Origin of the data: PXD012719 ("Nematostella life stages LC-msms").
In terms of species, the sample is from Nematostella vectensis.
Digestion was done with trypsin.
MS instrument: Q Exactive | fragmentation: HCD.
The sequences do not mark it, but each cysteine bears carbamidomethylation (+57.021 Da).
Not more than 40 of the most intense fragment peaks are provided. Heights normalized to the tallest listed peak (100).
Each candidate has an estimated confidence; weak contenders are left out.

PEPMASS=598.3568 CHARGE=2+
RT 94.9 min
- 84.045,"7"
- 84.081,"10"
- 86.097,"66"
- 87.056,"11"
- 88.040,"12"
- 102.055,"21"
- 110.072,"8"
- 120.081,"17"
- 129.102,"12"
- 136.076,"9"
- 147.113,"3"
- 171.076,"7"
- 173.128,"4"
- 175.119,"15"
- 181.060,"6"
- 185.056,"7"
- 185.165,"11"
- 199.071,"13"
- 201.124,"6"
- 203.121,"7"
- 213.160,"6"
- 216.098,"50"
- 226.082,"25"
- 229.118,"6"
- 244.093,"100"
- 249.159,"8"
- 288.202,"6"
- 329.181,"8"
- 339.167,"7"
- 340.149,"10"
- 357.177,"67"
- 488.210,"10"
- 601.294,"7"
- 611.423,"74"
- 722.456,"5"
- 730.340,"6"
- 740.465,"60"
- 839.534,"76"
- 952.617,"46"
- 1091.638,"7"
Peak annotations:
175.119,y1
288.202,y2
611.423,y5
740.465,y6
839.534,y7
952.617,y8
244.093,b2
357.177,b3
722.456,y6-H2O
226.082,b2-H2O
339.167,b3-H2O
340.149,b3-NH3
87.056,a1
216.098,a2
329.181,a3
185.165,internal LV-CO
201.124,internal VE-CO
213.160,internal LV
229.118,internal VE
84.045,imm E-H2O
86.097,imm L/I
102.055,imm E
Plausible peptides:
1. NELVEPLLIR, probability 0.99
PTMs: none
Molecular formula: C54H94N14O16
Monoisotopic mass: 1194.6972 Da
Mass error: +1.5 ppm
Explained intensity: 82%
Cleavages seen: 6 of 9
Peptide ends: one end was not made by the enzyme
Order taken from the database: N1-E2, P6-L8